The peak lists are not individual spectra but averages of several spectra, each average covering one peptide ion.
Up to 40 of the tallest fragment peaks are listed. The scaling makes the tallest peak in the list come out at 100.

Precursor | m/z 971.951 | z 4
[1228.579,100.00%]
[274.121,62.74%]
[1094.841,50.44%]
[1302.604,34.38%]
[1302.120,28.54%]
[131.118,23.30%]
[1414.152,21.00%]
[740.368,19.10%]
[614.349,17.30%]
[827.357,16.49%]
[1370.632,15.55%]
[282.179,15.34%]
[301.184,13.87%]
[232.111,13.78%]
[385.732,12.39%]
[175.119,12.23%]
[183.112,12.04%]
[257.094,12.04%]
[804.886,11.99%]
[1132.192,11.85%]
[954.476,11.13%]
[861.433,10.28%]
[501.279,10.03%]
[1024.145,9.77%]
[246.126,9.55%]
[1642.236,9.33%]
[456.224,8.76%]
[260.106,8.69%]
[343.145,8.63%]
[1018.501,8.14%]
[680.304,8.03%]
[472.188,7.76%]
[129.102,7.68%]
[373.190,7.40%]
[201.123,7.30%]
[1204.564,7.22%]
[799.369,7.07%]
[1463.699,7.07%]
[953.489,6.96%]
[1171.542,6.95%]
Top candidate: IC[+57.0215]VTEPDGSVSHFPC[+57.0215]YQWIEGYC[+57.0215]TVELRPGTAR
Reliability: confident, 99%
Mods: carbamidomethylation on C2, carbamidomethylation on C15 and carbamidomethylation on C23
Formula: C170H254N46O53S3
Monoisotopic mass: 3883.7757 Da
Explained intensity: 75%
Cleavages seen: 17 of 32
Explained peaks:
[1228.579,100.00%] y20++
[274.121,62.74%] b2
[1094.841,50.44%] y28+++
[1302.604,34.38%] y21++ isotope
[1302.120,28.54%] y21++
[131.118,23.30%] ?
[1414.152,21.00%] y23++
[740.368,19.10%] y13++
[614.349,17.30%] ?
[827.357,16.49%] ?
[1370.632,15.55%] y22++
[282.179,15.34%] ?
[301.184,13.87%] ?
[232.111,13.78%] int(C[+57.0215]V-CO)
[385.732,12.39%] y7++
[175.119,12.23%] y1
[183.112,12.04%] int(VT-H2O)
[257.094,12.04%] ?
[804.886,11.99%] y14++
[1132.192,11.85%] ?
[954.476,11.13%] y16++
[861.433,10.28%] y15++
[501.279,10.03%] y5
[1024.145,9.77%] y26+++
[246.126,9.55%] a2
[1642.236,9.33%] ?
[456.224,8.76%] b4-H2O
[260.106,8.69%] int(C[+57.0215]V)
[343.145,8.63%] ?
[1018.501,8.14%] y17++
[680.304,8.03%] ?
[472.188,7.76%] ?
[129.102,7.68%] ?
[373.190,7.40%] b3
[201.123,7.30%] int(VT)
[1204.564,7.22%] y31+++
[799.369,7.07%] ?
[1463.699,7.07%] y24++
[953.489,6.96%] ?
[1171.542,6.95%] y30+++

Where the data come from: The origin of the sample is Homo sapiens. Ions fragmented via HCD.